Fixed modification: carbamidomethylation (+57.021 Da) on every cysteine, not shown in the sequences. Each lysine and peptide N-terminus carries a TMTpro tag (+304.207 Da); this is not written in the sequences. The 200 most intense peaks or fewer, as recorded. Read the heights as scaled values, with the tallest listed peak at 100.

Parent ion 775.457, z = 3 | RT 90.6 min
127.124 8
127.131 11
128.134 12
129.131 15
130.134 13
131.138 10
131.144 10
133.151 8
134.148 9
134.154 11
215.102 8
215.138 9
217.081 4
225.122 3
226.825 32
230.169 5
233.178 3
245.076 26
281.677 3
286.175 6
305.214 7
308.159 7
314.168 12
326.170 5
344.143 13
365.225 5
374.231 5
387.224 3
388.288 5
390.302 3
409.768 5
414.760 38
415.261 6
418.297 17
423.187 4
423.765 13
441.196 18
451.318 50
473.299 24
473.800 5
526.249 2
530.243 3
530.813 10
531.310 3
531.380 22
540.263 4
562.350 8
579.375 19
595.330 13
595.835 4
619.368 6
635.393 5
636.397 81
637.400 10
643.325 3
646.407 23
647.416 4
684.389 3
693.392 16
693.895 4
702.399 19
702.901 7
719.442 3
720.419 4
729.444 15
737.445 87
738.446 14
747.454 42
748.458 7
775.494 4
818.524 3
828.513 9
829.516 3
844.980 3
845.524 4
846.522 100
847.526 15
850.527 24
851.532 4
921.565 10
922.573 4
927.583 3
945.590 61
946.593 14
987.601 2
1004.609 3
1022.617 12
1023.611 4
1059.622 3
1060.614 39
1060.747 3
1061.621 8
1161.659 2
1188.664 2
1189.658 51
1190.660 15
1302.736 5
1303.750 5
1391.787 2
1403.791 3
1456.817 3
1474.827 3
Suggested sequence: ILN[Deamidated]TVVDEITAITGQK (almost certain)
Modified residues: deamidation on N3
Share of listed intensity explained: 76%
Taxon: Bdellovibrio bacteriovorus
Annotated peaks: b5 846.522, y4 737.445, y3 636.397, b6 945.590, b8 1189.658, y1 451.318, b4 747.454, b7 1060.614, internal-DE 245.076, y5 850.527, b3 646.407, b2 531.380, y2 579.375, b1 418.297, b5 13C 847.526, b4-H2O 729.444, reporter ion 129.131, b8 13C 1190.660, y4 13C 738.446, b6 13C 946.593, reporter ion 130.134, internal-VDE 344.143, y7 1022.617, internal-VVD 314.168, reporter ion 128.134, reporter ion 127.131, reporter ion 134.154, y3 13C 637.400, reporter ion 131.138, y6 921.565, reporter ion 131.144, b5-H2O 828.513, reporter ion 134.148, internal-IT 215.138, reporter ion 133.151, y2-NH3 562.350, reporter ion 127.124, internal-VD 215.102, b7 13C 1061.621, b4 13C 748.458, tag ion 305.214, y3-NH3 619.368, internal-ITA 286.175, b9 13C 1303.750, b9 1302.736, internal-N[Deamidated]T 217.081, y5 13C 851.532, y4-NH3 720.419, b3 13C 647.416, y6 13C 922.573, internal-TAIT 387.224, b10 1403.791, b11-H2O 1456.817, a5 818.524, y2-NH3(2+) 281.677, b11 1474.827, b5-H2O 13C 829.516, y7-H2O 1004.609, a1 390.302, b6-H2O 927.583, a8 1161.659

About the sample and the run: Digestion was done with trypsin. For these measurements the instrument was Orbitrap Fusion Lumos.